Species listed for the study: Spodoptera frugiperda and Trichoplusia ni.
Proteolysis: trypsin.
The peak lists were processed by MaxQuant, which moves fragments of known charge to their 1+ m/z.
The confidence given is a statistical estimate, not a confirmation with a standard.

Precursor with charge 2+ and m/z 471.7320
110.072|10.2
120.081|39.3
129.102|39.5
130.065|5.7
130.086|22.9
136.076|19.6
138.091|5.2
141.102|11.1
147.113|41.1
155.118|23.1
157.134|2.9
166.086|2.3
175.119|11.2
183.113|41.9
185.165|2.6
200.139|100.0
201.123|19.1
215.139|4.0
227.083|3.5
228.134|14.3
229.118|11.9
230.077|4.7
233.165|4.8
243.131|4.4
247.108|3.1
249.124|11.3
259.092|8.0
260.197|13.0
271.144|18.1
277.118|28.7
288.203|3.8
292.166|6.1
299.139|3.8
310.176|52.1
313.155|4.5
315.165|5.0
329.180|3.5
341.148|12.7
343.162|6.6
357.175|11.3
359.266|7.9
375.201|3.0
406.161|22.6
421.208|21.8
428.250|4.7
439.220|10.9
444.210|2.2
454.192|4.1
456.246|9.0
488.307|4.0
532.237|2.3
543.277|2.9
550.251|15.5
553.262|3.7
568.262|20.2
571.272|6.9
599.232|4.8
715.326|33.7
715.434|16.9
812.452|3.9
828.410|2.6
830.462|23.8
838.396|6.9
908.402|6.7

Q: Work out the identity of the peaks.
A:
- a2+, 200.139
- y2+, 310.176
- y1+, 147.113
- y1-H2O+, 129.102
- imm. F, 120.081
- y5+, 715.326
- internal-FE, 277.118
- y1-NH3+, 130.086
- internal-FEE, 406.161
- y3-H2O+, 421.208
- y4+, 568.262
- imm. Y, 136.076
- y4-H2O+, 550.251
- b2+, 228.134
- internal-FE-CO, 249.124
- y3+, 439.220
- internal-EE, 259.092
- y2-H2O+, 292.166
- b3+, 375.201
- y6+, 828.410

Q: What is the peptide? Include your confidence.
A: NLFEEYK (99%)

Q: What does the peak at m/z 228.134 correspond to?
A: The ion observed at m/z 228.134 is b2+. It represents the first 2 residues (NL), charge 1+.

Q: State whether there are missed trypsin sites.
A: Missed sites: 0.

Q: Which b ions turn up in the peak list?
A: b2 and b3.

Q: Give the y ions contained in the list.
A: y1, y2, y3, y4, y5 and y6.